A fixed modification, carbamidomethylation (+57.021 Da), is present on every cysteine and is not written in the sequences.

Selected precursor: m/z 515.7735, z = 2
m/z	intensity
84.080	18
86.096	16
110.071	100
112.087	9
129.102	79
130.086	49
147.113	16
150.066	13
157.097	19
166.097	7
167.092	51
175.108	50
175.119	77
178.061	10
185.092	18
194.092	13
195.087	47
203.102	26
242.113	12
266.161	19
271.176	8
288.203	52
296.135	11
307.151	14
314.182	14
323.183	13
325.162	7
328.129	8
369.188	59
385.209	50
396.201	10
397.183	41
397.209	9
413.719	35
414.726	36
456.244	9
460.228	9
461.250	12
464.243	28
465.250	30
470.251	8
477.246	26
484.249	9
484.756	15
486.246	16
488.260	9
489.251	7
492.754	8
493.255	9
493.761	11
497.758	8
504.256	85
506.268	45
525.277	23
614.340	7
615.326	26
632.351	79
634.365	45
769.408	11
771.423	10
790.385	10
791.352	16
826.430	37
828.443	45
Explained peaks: y(1) +R 175.119; y(2) +L 288.203; y(3) +W[Dioxidation] 506.268; y(4) +K 634.365; y(5) +H 771.423; y(6) +G 828.443; y(6)++ 414.726; y(7)++ +T 465.250; b(2) +TT 203.102; b(4) +GH 397.183; b(5) +K 525.277; y(2)-NH3 271.176; y(3)-H2O 488.260; y(7)-H2O++ 456.244; b(2)-H2O 185.092; b(3)-H2O 242.113; a(2) 175.108; a(4) 369.188; TGH internal 296.135; GHK internal 323.183; imm(K-NH3) 84.080; imm(L/I) 86.096; imm(H) 110.071; imm(R-NH3) 112.087
Proposed peptide: TTGHKW[Dioxidation]LR (confidence 90%)
Elemental formula: C45H71N15O13
Error: -3.0 ppm
Share of listed intensity explained: 46%

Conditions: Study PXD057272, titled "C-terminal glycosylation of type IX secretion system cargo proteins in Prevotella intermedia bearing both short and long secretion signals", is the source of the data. The sample was sourced from Prevotella intermedia ATCC 25611 = DSM 20706. Sample details: strain: ATCC 25611; medium: brain-heart infusion and tryptic soy broth with hemin, vitamin K and cysteine; time: 24 h growth. The enzyme used for digestion was trypsin. Acquired on Orbitrap Fusion Lumos.